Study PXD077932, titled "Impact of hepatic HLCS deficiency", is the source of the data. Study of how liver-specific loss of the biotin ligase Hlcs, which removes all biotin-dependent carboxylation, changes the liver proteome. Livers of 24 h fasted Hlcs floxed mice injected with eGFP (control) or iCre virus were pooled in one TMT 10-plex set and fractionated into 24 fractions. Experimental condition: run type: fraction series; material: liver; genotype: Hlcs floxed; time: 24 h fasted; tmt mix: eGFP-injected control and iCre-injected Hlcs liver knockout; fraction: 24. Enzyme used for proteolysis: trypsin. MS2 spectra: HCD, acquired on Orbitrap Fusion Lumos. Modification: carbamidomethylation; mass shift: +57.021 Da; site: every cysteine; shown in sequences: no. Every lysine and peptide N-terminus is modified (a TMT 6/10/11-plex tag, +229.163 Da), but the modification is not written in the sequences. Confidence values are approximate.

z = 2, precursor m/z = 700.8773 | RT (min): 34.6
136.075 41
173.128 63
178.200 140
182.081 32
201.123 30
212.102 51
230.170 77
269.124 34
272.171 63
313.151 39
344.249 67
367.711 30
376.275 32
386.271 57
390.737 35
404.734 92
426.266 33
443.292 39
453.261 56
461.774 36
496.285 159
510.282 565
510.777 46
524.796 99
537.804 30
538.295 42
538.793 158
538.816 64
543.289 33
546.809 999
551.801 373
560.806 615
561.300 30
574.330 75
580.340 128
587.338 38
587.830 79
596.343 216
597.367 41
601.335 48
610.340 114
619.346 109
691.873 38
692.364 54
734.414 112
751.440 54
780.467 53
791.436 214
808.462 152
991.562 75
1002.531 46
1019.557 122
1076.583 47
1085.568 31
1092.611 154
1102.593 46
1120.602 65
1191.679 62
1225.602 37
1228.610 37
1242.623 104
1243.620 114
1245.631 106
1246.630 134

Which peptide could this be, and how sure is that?
1. RGPGPGGPNTVY (almost certain, 99%)

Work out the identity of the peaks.
| m/z | ion |
|---|---|
| 136.08 | immonium Y |
| 173.13 | int. TV-CO |
| 182.08 | y1 |
| 201.12 | int. TV |
| 212.10 | int. PN |
| 230.17 | cleaved tag |
| 269.12 | int. GPN |
| 313.15 | int. PNT |
| 367.71 | b6-NH3++ |
| 386.27 | b1 |
| 404.73 | b7++ |
| 426.27 | b2-NH3 |
| 443.29 | b2 |
| 453.26 | b8++ |
| 510.28 | b9++ |
| 551.80 | b10-H2O++ |
| 560.81 | b10++ |
| 580.34 | b4-NH3 |
| 597.37 | b4 |
| 601.34 | b11-H2O++ |
| 610.34 | b11++ |
| 691.87 | parent-H2O++ |
| 692.36 | parent-NH3++ |
| 734.41 | b6-NH3 |
| 751.44 | b6 |
| 780.47 | a7 |
| 791.44 | b7-NH3 |
| 808.46 | b7 |
| 991.56 | a9 |
| 1002.53 | b9-NH3 |
| 1019.56 | b9 |
| 1092.61 | a10 |
| 1102.59 | b10-H2O |
| 1120.60 | b10 |

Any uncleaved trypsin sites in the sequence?
1 in total, after R1.

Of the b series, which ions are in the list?
b1, b2, b4, b6, b7, b8, b9, b10 and b11.

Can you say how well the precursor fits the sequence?
Using the theoretical m/z of 700.8778, one obtains an error of -0.8 ppm.

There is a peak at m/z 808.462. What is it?
m/z 808.462 is b7: the first 7 residues (RGPGPGG), charge 1+.